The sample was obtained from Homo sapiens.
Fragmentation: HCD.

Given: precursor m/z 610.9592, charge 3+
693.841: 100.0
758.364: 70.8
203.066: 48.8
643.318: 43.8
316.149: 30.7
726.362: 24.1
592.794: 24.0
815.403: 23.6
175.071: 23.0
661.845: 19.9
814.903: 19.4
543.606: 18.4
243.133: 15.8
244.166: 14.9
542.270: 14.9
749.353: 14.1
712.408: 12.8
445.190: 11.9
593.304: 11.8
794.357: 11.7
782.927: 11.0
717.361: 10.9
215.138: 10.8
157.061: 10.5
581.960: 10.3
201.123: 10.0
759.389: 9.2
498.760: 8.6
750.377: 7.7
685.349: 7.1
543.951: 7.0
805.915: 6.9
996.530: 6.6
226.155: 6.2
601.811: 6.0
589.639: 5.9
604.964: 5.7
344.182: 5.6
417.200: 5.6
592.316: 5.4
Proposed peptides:
- SDLETTTSHM[+15.9949]PRSGAPK - very strong
Calculated mass: 1829.8578 Da; Matched intensity: 80%; Bond coverage: 8 of 16; Protein: Transforming growth factor beta-1-induced transcript 1 protein (TGFB1I1, O43294); Observed mass: 1829.856 Da
Matched peaks: 693.841 -> y13^2; 758.364 -> y14^2; 203.066 -> b2; 643.318 -> y12^2; 316.149 -> b3; 726.362 -> y14-CH4SO^2; 592.794 -> y11^2; 815.403 -> y15^2 13C; 175.071 -> a2; 661.845 -> y13-CH4SO^2; 814.903 -> y15^2; 543.606 -> y15^3; 243.133 -> int(LE); 244.166 -> y2; 542.270 -> y10^2; 749.353 -> y14-H2O^2; 712.408 -> y7; 445.190 -> b4; 794.357 -> b15^2; 215.138 -> int(LE-CO); 226.155 -> y2-H2O; 344.182 -> int(LET); 417.200 -> a4